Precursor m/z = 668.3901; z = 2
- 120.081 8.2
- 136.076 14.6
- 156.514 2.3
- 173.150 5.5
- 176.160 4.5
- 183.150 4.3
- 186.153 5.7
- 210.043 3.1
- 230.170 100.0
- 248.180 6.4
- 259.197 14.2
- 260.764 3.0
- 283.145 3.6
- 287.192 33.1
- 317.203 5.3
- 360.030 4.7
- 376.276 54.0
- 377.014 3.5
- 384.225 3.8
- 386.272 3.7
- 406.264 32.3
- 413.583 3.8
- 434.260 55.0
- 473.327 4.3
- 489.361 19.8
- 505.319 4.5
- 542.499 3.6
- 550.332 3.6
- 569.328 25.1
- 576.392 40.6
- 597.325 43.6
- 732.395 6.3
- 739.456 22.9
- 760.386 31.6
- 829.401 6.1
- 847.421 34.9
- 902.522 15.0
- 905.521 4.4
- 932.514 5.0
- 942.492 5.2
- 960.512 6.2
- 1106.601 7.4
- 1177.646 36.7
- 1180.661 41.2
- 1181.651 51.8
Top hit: [+229.1629]-GFYYSLK[+229.1629]
Confidence in the match: 99%
Lower-ranked matches: none in contention
Molecular formula: C60[13C]8H100N10[15N]2O15
Calculated monoisotopic mass: 1334.7640 Da
Intensity explained: 72%
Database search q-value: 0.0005
Protein match: Microfibril-associated glycoprotein 4 (MFAP4, P55083)
Taxon: Homo sapiens
Fragment assignments: intact tag = 230.170; b2 = 434.260; y1 = 376.276; b3 = 597.325; y3 = 576.392; b5 = 847.421; b1 = 287.192; a2 = 406.264; b4 = 760.386; a3 = 569.328; y4 = 739.456; y2 = 489.361; y5 = 902.522; immonium Y = 136.076; a1 = 259.197; immonium F = 120.081; a4 = 732.395; b6 = 960.512; b5-18 = 829.401; b6-18 = 942.492; a6 = 932.514

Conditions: The sample material stems from Homo sapiens. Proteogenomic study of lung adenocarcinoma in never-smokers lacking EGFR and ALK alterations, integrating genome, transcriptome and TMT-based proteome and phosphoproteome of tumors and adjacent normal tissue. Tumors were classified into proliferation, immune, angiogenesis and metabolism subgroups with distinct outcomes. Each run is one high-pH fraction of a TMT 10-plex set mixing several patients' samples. Sample details: material: lung tissue; clinical group: never-smoker lung adenocarcinoma without EGFR or ALK alteration; extract: tryptic peptides, high-pH reversed-phase fraction, global proteome; fraction: 12. The sample was digested using trypsin. The mass spectrometer used was Q Exactive, with HCD as the fragmentation method.